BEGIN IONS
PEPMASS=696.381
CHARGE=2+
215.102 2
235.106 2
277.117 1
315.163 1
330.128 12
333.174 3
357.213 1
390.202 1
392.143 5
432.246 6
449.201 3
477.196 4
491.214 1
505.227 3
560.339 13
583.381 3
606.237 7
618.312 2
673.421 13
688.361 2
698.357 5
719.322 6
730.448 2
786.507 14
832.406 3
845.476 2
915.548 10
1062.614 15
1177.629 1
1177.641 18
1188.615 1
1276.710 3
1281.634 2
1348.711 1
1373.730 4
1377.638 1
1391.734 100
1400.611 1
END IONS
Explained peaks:
* 333.17 = y3
* 432.25 = y4
* 560.34 = y5
* 673.42 = y6
* 786.51 = y7
* 915.55 = y8
* 1062.61 = y9
* 1177.64 = y10
* 1276.71 = y11
* 215.10 = b2
* 330.13 = b3
* 477.20 = b4
* 606.24 = b5
* 719.32 = b6
* 832.41 = b7
* 1188.62 = b10
* 315.16 = y3-H2O
* 449.20 = a4
* 1391.73 = precursor
* 277.12 = FE internal
* 357.21 = KVE internal
* 390.20 = FEL internal
* 392.14 = DFE internal
* 491.21 = VDFE internal
* 505.23 = DFEL internal
Call: DVDFELIKVEGK
Confidence: very high
Next best: none
Mods: none | Molecular formula: C63H102N14O21 | Monoisotopic mass: 1390.7344 Da | Matched intensity: 89% | Bonds covered: 10 of 11 | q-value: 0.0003 | Taxon: Homo sapiens | Observed mass: 1390.747 Da

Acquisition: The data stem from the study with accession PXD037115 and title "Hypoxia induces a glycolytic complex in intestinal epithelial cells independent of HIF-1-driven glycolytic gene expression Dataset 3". The specimen is from Homo sapiens. Recorded for this sample: strain: Caco-2; material: cells. Proteolysis was carried out with trypsin. The spectra were recorded on Q Exactive. Where isotope peaks gave a fragment's charge, it was converted to its singly charged m/z.